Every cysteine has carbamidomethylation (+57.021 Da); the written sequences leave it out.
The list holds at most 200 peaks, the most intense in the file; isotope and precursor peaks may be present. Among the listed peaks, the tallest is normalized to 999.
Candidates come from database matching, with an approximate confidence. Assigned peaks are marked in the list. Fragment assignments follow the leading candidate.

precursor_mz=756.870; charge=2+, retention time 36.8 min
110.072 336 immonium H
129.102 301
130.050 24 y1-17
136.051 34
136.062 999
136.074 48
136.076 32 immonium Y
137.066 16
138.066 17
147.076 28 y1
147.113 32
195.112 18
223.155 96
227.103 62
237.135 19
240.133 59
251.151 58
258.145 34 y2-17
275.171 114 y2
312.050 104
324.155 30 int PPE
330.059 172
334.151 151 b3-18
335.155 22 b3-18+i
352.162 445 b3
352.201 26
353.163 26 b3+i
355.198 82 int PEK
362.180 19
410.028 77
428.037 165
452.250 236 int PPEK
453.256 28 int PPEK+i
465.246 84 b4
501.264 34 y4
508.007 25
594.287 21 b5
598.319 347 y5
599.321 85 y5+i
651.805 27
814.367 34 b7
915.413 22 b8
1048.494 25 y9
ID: DVHIEGYTPPEKQ - 0.99
Modified residues: none
Calculated monoisotopic mass: 1511.7256 Da
Backbone bonds with an ion: 8 of 12
Organism: Klebsiella pneumoniae
Precursor neutral mass: 1511.725 Da
Order taken from the database: D1-H3, G6-Y7, P10-E11

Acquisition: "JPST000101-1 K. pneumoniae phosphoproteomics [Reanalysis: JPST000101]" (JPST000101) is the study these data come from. The sample material stems from Klebsiella pneumoniae. Recorded for this sample: extract: phosphopeptide enrichment. Protease for the digest: trypsin. Analysis was carried out on TripleTOF 5600.